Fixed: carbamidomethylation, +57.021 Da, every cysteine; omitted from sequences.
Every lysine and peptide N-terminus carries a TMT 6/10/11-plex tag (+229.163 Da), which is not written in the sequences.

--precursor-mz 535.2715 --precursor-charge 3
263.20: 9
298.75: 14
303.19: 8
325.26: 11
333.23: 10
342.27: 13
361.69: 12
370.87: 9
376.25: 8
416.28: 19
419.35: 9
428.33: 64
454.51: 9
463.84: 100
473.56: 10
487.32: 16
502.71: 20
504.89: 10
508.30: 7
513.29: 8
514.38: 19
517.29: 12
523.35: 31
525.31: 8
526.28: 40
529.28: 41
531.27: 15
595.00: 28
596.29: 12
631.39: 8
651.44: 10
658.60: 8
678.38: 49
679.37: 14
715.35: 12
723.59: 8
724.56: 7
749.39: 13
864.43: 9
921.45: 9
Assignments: y2 (303.19), y3 (416.28), y4 (531.27), y5 (678.38), y6 (749.39), y7 (864.43), y8 (921.45), y9(2+) (504.89), b3 (525.31), b3(2+) (263.20), b4 (596.29), b4(2+) (298.75), b5(2+) (342.27), b6(2+) (370.87), b7(2+) (428.33), b8(2+) (463.84), b10(2+) (595.00), b11(2+) (651.44), b12(2+) (715.35), y4-H2O (513.29), b3-NH3 (508.30), b6-H2O(2+) (361.69), b7-H2O(2+) (419.35), precursor-H2O(3+) (529.28), y5 isotope (679.37)
Candidate: HSAASGDAFDIQR
Confidence: very high
Alternative assignments: none
PTMs: only the fixed ones
Chemical formula: C65[13C]4H107N20[15N]O23
Precursor mass error: -1.7 ppm
Share of listed intensity explained: 70%
Source protein: Thromboxane-A synthase (Tbxas1, P49430)
Organism: Rattus norvegicus
Neutral mass: 1602.793 Da

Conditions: In terms of species, the sample is from Rattus norvegicus. Recorded for this sample: strain: Han Wistar (RjHan:WI); time: 12 weeks on diet; diet: CDAA and CSAA animals mixed in one TMT plex. Proteins were cut into peptides with trypsin. Note that the data were acquired on Orbitrap Fusion Lumos with CID fragmentation. Fragment masses are of low resolution, good to about 0.5 m/z.